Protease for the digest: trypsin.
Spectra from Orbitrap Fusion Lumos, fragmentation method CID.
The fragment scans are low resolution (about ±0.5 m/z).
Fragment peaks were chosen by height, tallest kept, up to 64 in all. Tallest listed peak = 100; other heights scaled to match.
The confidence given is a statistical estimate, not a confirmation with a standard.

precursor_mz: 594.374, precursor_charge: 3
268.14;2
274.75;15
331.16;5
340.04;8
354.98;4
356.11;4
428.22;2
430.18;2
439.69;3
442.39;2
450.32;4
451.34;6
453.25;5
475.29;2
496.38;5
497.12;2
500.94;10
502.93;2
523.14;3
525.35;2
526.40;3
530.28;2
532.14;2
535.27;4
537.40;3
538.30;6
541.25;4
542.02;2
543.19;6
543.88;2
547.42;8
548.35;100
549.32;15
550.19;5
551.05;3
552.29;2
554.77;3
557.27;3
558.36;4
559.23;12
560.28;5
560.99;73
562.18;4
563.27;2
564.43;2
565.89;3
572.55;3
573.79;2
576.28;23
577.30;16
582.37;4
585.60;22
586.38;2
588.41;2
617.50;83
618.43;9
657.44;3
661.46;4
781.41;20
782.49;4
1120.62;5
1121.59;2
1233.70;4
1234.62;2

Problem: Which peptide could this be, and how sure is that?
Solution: [TMTpro]-TLVYPLELPK[TMTpro] (prob. 0.99)

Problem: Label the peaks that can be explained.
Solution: 274.75 [y2++], 331.16 [y3++], 451.34 [y1], 496.38 [b6++], 500.94 [y6++], 548.35 [y2], 549.32 [y2 isotope], 560.99 [b7++], 582.37 [y7++], 617.50 [b8++], 661.46 [y3], 781.41 [b4], 782.49 [b4 isotope], 1120.62 [b7], 1121.59 [b7 isotope], 1233.70 [b8], 1234.62 [b8 isotope]

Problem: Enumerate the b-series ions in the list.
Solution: b4, b6, b7 and b8.

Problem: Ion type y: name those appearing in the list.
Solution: y1, y2, y3, y6 and y7.

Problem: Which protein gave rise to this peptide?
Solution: Semaphorin-4C (SEMA4C, Q9C0C4), residues 704 to 713.